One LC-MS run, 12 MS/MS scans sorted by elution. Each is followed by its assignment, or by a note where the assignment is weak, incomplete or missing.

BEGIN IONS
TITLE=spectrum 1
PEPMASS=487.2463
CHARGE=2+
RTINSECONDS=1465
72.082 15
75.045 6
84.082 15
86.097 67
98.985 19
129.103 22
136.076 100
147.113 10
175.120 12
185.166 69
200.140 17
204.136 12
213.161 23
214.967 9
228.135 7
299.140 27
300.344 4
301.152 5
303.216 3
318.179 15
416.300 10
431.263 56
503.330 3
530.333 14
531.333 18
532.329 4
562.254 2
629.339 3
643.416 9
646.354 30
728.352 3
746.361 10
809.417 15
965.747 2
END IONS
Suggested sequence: YYDDLKR at M+1, probability 0.50; alternatively YYDDIKR at M+1, probability 0.50
Peak labels, taking the likeliest candidate:
- Imm-K-17, 84.082
- Imm-L/I, 86.097
- Imm-Y, 136.076
- y1, 175.120
- a2, 299.140
- y2, 303.216
- y3, 416.300
- y4, 531.333
- y5, 646.354
- y6, 809.417

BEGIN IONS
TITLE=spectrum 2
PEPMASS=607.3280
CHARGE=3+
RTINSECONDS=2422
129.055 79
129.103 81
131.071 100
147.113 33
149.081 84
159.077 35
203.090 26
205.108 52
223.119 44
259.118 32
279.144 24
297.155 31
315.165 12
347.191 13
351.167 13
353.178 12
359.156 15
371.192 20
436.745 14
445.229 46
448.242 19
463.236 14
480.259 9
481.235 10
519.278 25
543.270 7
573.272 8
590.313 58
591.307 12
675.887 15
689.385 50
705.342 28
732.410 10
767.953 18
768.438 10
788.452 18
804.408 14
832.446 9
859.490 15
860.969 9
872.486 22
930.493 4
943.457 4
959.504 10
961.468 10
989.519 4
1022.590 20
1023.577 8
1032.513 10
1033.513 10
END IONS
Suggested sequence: TLKGETTTEAVVAATAEK, probability 0.75
Peak labels:
- y1-18, 129.103
- y1, 147.113
- int. KGE-18, 297.155
- int. KGE, 315.165
- y3, 347.191
- y4, 448.242
- y5, 519.278
- y6, 590.313
- y7, 689.385
- y8, 788.452
- b8, 832.446
- y9, 859.490
- b10, 1032.513
- b10 iso1, 1033.513

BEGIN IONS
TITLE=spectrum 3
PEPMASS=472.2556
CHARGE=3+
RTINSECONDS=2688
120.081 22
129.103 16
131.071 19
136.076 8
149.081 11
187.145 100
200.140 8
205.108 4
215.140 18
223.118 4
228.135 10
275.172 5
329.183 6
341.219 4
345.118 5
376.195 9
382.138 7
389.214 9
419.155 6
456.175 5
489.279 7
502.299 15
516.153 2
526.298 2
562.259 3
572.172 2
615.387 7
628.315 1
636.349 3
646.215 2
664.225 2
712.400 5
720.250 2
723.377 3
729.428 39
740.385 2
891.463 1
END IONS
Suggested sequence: KLFNSTSFISNR at M+1, probability 0.90
Chemical formula: C63H100N18O19
Bond coverage: 4 of 11
Peak labels:
- Imm-F, 120.081
- y3, 376.195
- y4, 489.279
- y5, 636.349
- y6, 723.377

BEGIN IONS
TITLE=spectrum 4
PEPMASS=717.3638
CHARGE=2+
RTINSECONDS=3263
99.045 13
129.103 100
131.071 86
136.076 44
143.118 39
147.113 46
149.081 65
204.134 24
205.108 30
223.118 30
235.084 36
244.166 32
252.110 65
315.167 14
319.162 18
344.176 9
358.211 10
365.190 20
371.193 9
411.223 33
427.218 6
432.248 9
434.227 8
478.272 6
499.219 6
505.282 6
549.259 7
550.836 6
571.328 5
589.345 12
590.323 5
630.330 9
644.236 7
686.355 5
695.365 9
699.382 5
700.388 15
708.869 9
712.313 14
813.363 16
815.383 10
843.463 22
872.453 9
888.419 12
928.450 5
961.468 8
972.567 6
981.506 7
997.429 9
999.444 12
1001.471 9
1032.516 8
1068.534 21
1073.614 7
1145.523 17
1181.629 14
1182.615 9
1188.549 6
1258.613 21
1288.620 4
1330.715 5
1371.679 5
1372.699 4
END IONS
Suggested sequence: NHISTDFLFNPK at M+1, probability 0.99
Chemical formula: C66H97N17O19
Bond coverage: 8 of 11
Peak labels:
- y1-18, 129.103
- y1, 147.113
- b2-17, 235.084
- y2, 244.166
- b2, 252.110
- y3, 358.211
- b3, 365.190
- y4, 505.282
- b7, 815.383
- b8, 928.450
- y8, 981.506
- y9, 1068.534
- y10, 1181.629

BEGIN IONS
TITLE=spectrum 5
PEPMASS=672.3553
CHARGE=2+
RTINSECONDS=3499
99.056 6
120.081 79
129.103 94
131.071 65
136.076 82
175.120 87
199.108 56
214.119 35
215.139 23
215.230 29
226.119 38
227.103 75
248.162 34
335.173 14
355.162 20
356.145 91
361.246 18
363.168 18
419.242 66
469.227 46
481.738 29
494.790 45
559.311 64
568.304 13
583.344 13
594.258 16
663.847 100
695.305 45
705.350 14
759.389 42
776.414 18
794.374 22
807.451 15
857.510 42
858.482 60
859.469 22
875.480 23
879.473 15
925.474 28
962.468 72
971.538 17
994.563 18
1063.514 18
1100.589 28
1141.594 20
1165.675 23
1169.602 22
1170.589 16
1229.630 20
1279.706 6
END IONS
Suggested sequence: PEEIVNSRPFR, probability 0.99
Chemical formula: C59H94N18O18
Precursor mass error: -2.5 ppm
Bond coverage: 6 of 10
Peak labels:
- Imm-F, 120.081
- y1, 175.120
- a2, 199.108
- int. VN, 214.119
- b2, 227.103
- b3, 356.145
- y3, 419.242
- b4, 469.227
- y8^2, 494.790
- y9^2, 559.311
- b5, 568.304
- prec-17^2, 663.847
- y6-17, 759.389
- y6, 776.414
- y7, 875.480
- b8, 925.474
- y8-17, 971.538
- y9-17, 1100.589
- b10, 1169.602
- y10-17, 1229.630

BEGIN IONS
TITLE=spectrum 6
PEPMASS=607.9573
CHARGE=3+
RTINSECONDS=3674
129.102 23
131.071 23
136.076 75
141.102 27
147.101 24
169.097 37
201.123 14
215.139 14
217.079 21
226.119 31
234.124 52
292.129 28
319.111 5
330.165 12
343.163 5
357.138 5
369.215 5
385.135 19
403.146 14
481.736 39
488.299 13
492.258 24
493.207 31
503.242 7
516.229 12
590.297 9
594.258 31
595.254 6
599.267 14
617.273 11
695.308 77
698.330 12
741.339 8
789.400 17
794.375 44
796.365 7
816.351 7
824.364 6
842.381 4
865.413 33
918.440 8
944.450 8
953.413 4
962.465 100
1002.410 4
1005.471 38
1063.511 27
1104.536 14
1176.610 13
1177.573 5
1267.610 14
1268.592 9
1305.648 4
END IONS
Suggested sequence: NFYQYVSEWDANKR at M+2, probability 0.85
Chemical formula: C83H114N22O25
Bond coverage: 7 of 13
Peak labels:
- Imm-Y, 136.076
- a2, 234.124
- y4, 488.299
- y8^2, 503.242
- y11^2, 698.330
- y6, 789.400
- y7, 918.440
- y8, 1005.471
- y9, 1104.536
- y10, 1267.610

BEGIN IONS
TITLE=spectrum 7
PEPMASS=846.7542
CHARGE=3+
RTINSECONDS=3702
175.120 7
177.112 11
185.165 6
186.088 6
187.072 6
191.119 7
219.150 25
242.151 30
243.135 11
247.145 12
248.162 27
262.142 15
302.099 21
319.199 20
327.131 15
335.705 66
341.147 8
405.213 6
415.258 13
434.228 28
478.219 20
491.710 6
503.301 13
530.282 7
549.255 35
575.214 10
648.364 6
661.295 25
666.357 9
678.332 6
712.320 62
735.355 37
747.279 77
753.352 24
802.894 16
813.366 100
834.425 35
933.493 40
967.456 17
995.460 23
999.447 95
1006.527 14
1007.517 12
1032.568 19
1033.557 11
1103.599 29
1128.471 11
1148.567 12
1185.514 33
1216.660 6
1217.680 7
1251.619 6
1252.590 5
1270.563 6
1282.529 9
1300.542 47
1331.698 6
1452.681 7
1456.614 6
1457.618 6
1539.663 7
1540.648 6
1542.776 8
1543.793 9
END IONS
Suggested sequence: LQYHMANHPNDIAVVVGSITDDK at M+1, probability 0.99
Chemical formula: C110H173N31O36S
Bond coverage: 13 of 22
Peak labels:
- b2, 242.151
- y2, 262.142
- int. PND, 327.131
- b3, 405.213
- y4, 478.219
- b11^2, 661.295
- y13^2, 666.357
- y6, 678.332
- y7, 735.355
- b13^2, 753.352
- b14^2, 802.894
- y8, 834.425
- y9, 933.493
- a8, 967.456
- b8, 995.460
- y10, 1032.568
- y11, 1103.599
- y21^2, 1148.567
- y12, 1216.660
- y13, 1331.698
- y15, 1542.776

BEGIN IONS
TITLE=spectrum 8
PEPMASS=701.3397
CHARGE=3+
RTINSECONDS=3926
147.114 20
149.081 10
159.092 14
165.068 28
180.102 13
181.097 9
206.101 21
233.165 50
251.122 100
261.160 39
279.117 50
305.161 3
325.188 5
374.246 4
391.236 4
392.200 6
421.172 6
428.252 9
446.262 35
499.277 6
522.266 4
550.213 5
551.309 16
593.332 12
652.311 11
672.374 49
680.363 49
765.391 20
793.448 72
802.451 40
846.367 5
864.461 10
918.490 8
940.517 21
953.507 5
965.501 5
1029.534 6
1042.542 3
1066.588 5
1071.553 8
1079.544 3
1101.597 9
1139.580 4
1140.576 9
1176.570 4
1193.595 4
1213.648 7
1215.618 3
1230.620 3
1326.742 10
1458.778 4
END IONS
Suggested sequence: YQEEFPINNTVINNYNK at M+2, probability 0.90
Chemical formula: C94H138N24O31
Bond coverage: 10 of 16
Peak labels:
- y1, 147.114
- y2, 261.160
- b3, 421.172
- b4, 550.213
- y5, 652.311
- y6, 765.391
- y7, 864.461
- y8, 965.501
- y9, 1079.544
- y10-17, 1176.570
- y10, 1193.595

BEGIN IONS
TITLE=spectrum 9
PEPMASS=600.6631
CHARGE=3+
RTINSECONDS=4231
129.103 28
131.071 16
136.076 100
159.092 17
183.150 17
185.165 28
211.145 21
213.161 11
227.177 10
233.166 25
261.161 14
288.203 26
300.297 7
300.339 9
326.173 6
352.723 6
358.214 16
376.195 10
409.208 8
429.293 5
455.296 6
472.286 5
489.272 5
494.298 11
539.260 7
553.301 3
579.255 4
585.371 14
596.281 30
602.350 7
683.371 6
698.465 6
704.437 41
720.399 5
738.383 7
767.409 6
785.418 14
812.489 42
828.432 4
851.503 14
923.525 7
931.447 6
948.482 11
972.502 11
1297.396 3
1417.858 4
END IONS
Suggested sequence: KLNVENSYFPLFVTK at M+1, probability 0.90
Chemical formula: C86H131N19O23
Bond coverage: 5 of 14
Peak labels:
- y1-18, 129.103
- Imm-Y, 136.076
- y6^2, 352.723
- int. FPL, 358.214
- b4, 455.296
- y4, 494.298
- y6, 704.437
- b7-18, 767.409
- b7, 785.418
- y7, 851.503
- b8-17, 931.447
- b8, 948.482

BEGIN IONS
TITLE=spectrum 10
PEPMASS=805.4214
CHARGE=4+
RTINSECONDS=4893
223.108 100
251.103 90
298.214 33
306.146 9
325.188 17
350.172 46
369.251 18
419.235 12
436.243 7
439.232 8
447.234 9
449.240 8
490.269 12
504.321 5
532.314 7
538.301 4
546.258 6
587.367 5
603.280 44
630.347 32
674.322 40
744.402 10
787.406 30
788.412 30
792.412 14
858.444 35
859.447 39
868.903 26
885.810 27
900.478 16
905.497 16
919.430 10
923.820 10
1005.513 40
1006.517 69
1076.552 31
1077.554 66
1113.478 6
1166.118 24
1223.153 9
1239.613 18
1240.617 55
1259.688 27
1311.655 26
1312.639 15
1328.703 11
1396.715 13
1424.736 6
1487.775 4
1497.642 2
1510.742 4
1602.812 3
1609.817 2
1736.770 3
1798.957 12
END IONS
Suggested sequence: SYVVNPNIFGEAKPVDIDPEKILNESTTK at M+1, probability 0.90
Chemical formula: C144H229N35O48
Bond coverage: 12 of 28
Peak labels:
- a2, 223.108
- b2, 251.103
- int. PNI, 325.188
- b3, 350.172
- y4, 436.243
- int. NPNI, 439.232
- b4, 449.240
- b5-17, 546.258
- y11^2, 630.347
- y13^2, 744.402
- y7, 792.412
- y24^3, 885.810
- y8, 905.497
- y25^3, 923.820
- y21^2, 1166.118
- y11, 1259.688
- y14, 1602.812
- y16, 1798.957

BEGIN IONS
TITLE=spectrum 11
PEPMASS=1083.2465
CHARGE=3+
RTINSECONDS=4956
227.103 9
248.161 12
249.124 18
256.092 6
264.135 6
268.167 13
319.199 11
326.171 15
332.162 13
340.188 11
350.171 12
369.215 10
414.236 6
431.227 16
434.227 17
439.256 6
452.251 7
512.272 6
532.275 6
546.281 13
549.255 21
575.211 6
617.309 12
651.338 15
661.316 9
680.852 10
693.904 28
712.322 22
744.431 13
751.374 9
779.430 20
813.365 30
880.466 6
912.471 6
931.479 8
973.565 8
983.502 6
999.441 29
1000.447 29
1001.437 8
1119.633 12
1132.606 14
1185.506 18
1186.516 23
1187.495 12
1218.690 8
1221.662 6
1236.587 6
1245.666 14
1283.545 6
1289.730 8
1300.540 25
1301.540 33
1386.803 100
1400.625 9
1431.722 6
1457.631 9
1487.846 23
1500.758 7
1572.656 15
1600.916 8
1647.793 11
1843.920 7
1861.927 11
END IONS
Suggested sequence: TFTVTEKPEVIDASELTPAVTTYKLVIN[-17.0265]GK, probability 0.35
Peak labels:
- int. PE, 227.103
- b2, 249.124
- int. PAV, 268.167
- int. PEV, 326.171
- b3-18, 332.162
- b3, 350.171
- int. TPAV, 369.215
- y4, 414.236
- b4-18, 431.227
- int. PEVI, 439.256
- b5-18, 532.275
- b6-18, 661.316
- b12^2, 680.852
- y13^2, 693.904
- y14^2, 744.431
- b14-17^2, 751.374
- b17^2, 931.479
- y10, 1119.633
- b10, 1132.606
- y11, 1218.690
- b11, 1245.666
- y12, 1289.730
- y13, 1386.803
- b13, 1431.722
- y14, 1487.846
- b14-18, 1500.758
- y15, 1600.916
- b15, 1647.793
- b17-18, 1843.920
- b17, 1861.927

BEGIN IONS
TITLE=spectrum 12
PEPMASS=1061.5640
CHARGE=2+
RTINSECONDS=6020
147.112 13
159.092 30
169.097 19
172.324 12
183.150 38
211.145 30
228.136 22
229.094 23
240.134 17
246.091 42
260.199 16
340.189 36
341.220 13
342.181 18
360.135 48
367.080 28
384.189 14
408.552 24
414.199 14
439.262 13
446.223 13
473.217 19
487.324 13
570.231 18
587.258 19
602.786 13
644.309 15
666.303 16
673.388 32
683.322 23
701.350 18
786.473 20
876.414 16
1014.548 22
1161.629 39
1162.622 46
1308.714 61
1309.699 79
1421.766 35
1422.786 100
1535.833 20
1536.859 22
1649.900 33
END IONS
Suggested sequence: MNNLNILFFNNLGENILK at M+1, probability 0.99
Chemical formula: C96H153N25O27S
Bond coverage: 13 of 17
Peak labels:
- y1, 147.112
- b2, 246.091
- y2, 260.199
- int. LNI, 341.220
- int. NNL, 342.181
- b3, 360.135
- int. NLGE, 414.199
- b4, 473.217
- y4, 487.324
- b5-17, 570.231
- b5, 587.258
- y6, 673.388
- b6-17, 683.322
- y7, 786.473
- y9, 1014.548
- y10, 1161.629
- y10 iso1, 1162.622
- y11, 1308.714
- y12, 1421.766

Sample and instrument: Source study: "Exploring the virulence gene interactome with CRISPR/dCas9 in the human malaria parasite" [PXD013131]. The sample derives from Plasmodium falciparum 3D7. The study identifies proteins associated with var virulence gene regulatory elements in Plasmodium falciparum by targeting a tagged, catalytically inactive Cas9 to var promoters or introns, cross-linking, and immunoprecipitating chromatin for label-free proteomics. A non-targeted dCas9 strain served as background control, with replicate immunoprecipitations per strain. Peptides were produced with trypsin as the protease. Which instrument and fragmentation? Q Exactive HF-X and HCD.